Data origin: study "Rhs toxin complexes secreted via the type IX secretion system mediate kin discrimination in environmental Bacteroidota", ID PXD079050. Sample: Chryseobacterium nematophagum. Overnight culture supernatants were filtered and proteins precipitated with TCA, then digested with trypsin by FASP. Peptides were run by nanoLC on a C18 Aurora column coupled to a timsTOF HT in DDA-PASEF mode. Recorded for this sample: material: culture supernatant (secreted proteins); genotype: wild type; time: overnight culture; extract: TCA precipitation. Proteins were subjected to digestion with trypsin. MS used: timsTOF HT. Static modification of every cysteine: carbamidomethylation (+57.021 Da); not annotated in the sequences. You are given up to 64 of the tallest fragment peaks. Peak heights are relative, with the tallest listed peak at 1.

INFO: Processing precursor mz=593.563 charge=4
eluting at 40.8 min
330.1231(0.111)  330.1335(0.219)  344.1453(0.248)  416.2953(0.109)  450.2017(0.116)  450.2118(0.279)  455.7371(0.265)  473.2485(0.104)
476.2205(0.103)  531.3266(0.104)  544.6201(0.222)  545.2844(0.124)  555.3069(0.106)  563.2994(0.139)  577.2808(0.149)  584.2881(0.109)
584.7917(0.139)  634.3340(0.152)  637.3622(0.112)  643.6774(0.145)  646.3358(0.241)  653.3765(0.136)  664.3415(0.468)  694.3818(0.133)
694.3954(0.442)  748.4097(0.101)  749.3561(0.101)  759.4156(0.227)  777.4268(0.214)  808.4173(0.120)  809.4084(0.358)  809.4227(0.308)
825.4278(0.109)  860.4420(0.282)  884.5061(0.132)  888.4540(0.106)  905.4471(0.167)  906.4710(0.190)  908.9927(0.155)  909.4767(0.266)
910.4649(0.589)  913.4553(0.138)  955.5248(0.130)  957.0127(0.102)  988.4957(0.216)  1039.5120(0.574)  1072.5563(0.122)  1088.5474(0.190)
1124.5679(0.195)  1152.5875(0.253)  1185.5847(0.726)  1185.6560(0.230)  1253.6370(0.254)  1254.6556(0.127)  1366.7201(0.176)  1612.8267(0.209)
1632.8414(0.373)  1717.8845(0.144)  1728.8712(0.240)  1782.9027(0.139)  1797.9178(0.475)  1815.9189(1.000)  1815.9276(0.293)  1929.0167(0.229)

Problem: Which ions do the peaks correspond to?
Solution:
- y3 +RIK, 416.2953
- y4 +D, 531.3266
- y5 +Y, 694.3818
- y6 +D, 809.4084
- y7 +T, 910.4649
- y7++, 455.7371
- y8 +E, 1039.5120
- y9 +L, 1152.5875
- y10 +T, 1253.6370
- y11 +I, 1366.7201
- y13+++ +HQ, 544.6201
- y15 +PS, 1815.9276
- y16 +I, 1929.0167
- y16+++, 643.6774
- b3 +IDD, 344.1453
- y15-H2O, 1797.9178
- internal PSHQ, 450.2118
- internal PSHQIT, 664.3415

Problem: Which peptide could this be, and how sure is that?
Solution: IDDVIPSHQITLETDYDRIK - 0.99